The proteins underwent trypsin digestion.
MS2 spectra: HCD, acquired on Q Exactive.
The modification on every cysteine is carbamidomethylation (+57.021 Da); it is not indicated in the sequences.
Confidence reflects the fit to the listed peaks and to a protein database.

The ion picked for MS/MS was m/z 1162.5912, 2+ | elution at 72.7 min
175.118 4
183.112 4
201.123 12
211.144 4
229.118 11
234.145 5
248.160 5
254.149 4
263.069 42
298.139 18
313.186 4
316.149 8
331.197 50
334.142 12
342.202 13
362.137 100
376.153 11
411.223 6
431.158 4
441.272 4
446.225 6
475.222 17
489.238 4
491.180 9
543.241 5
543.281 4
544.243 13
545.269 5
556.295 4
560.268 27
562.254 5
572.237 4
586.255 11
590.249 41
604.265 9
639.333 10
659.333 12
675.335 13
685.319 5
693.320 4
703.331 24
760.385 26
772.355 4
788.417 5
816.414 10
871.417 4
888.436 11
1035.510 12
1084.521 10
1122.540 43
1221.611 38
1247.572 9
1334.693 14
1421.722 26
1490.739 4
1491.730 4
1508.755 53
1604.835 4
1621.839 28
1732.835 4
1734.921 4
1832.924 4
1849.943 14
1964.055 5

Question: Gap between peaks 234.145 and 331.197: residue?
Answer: They sit 97.052 apart, and that matches proline (P) (residue mass 97.053).

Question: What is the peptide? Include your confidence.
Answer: M(ox)DVLDLLSSLVSFQTVNDPSK (99%)

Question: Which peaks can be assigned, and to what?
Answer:
- 362.137: b(3)
- 1508.755: y(14)
- 331.197: y(3)
- 1122.540: y(10)
- 263.069: b(2)
- 590.249: b(5)
- 1221.611: y(11)
- 1621.839: y(15)
- 560.268: y(5)
- 760.385: y(7)
- 1421.722: y(13)
- 703.331: b(6)
- 298.139: b(3)-CH4SO
- 475.222: b(4)
- 1334.693: y(12)
- 1849.943: y(17)
- 342.202: int. LDL
- 675.335: a(6)
- 334.142: a(3)
- 659.333: y(6)
- 201.123: int. LS
- 1035.510: y(9)
- 888.436: y(8)
- 229.118: int. LD
- 816.414: b(7)
- 639.333: b(6)-CH4SO
- 446.225: y(4)
- 411.223: b(4)-CH4SO
- 562.254: a(5)
- 685.319: b(6)-H2O
- 543.241: y(5)-NH3
- 234.145: y(2)
- 788.417: a(7)
- 871.417: y(8)-NH3
- 313.186: y(3)-H2O
- 1832.924: y(17)-NH3
- 1734.921: y(16)
- 572.237: b(5)-H2O
- 183.112: int. LS-H2O
- 1491.730: y(14)-NH3
- 1490.739: y(14)-H2O
- 441.272: int. VLDL

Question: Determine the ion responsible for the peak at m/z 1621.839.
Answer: Peak at m/z 1621.839, assigned y(15): the last 15 residues (LSSLVSFQTVNDPSK), charge 1+.

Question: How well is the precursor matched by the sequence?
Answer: Since the calculated m/z is 1162.5881, the error works out to +2.6 ppm.